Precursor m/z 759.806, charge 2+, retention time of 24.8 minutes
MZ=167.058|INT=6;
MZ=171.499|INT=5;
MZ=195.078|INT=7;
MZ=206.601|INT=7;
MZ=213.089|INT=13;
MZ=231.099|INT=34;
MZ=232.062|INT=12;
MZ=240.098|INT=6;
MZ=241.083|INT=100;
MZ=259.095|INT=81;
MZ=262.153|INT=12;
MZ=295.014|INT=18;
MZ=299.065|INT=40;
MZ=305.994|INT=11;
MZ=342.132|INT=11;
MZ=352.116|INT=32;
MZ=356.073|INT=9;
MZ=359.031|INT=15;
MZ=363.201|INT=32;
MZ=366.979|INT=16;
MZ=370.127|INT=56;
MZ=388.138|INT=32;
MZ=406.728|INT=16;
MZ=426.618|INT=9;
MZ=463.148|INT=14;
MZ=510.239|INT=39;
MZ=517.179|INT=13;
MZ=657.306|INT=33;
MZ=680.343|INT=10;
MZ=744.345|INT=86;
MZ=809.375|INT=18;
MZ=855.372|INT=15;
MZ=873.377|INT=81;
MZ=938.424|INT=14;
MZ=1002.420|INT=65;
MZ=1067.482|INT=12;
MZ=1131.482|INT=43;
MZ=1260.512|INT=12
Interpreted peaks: {"231.099": "a2+", "241.083": "b2-H2O+", "259.095": "b2+", "262.153": "y2+", "363.201": "y3+", "370.127": "b3-H2O+", "388.138": "b3+", "510.239": "y4+", "517.179": "b4+", "657.306": "y5+", "680.343": "y6-CH4SO+", "744.345": "y6+", "855.372": "y7-H2O+", "873.377": "y7+", "938.424": "y8-CH4SO+", "1002.420": "y8+", "1131.482": "y9+", "1260.512": "y10+"}
Candidate: EEEEEESFM(+15.99)TSR (confident, 99%)
Monoisotopic mass: 1517.5828 Da
Matched intensity: 73%
Cleavages seen: 9 of 11
Organism: Homo sapiens
Measured neutral mass: 1517.597 Da

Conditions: In terms of species, the sample is from Homo sapiens. Fragmentation by HCD.